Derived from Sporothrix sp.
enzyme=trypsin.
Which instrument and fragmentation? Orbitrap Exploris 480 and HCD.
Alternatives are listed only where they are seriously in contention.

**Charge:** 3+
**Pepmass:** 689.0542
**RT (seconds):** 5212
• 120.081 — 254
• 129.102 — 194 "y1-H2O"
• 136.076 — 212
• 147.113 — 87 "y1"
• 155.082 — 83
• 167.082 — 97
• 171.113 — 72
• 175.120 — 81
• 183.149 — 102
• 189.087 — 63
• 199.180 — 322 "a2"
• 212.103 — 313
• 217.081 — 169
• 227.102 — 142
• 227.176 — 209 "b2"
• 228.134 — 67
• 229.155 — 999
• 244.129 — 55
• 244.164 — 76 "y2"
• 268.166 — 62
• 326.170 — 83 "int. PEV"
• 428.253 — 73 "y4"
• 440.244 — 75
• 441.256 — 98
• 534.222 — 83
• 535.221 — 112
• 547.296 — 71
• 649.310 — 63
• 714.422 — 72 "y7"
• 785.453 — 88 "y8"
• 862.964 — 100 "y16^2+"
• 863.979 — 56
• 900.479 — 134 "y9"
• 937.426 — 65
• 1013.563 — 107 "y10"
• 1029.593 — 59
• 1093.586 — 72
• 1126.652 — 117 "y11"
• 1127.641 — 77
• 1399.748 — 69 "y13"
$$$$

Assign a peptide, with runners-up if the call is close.
ILNPEVC[+57.0215]ILLDAGTKPSPK - secure, 99%

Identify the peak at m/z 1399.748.
The peak at m/z 1399.748 is the ion y13, which here means the last 13 residues (CILLDAGTKPSPK), charge 1+.